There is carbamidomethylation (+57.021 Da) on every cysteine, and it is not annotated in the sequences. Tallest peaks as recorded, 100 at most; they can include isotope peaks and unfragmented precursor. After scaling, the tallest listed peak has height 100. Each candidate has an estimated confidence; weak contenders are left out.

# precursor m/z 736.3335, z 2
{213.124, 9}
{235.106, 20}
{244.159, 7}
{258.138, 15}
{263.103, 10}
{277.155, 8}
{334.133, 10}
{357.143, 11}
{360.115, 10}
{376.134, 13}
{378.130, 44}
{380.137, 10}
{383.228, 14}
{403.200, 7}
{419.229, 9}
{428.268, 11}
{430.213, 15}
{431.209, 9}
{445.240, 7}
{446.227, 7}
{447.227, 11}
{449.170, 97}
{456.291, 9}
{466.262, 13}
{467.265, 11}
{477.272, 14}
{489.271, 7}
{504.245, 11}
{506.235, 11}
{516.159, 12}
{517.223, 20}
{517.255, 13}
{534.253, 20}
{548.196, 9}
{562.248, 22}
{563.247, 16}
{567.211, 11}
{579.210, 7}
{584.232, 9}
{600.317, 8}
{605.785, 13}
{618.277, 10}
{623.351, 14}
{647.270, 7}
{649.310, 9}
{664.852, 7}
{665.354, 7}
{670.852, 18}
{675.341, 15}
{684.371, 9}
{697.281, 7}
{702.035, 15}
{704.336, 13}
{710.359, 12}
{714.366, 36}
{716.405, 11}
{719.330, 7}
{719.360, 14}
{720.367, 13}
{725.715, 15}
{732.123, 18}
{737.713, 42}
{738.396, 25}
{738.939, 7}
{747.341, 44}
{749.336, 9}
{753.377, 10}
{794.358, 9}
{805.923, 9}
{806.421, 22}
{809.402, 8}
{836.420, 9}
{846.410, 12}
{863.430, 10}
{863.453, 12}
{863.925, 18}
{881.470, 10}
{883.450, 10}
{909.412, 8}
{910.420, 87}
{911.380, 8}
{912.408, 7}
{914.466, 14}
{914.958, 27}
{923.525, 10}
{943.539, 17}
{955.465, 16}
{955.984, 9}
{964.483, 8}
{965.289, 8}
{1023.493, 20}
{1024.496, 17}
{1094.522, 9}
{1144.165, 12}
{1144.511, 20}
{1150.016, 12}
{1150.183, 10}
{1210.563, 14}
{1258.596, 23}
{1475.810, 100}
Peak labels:
446.227  y4
517.255  y5 +A
747.341  y7 +ET
910.420  y8 +Y
1023.493  y9 +L
1094.522  y10 +A
263.103  b2 +DF
378.130  b3 +D
449.170  b4 +A
562.248  b5 +L
360.115  b3-H2O
235.106  a2
534.253  a5
563.247  b5 M+1
1024.496  y9 M+1
Interpretation: DFDALYETASDPK
How sure: 99%
Calculated monoisotopic mass: 1470.6515 Da
Precursor error: +0.7 ppm
Share of listed intensity explained: 28%
Bond coverage: 7 of 12
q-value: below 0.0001
Protein match: N-acetyltransferase domain-containing protein (Fjoh_3181, A5FF19)
Protein positions: 23-35

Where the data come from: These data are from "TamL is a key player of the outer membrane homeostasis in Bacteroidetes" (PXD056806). Taxonomy: Flavobacterium johnsoniae. Digestion protease: trypsin. Instrument = timsTOF Pro.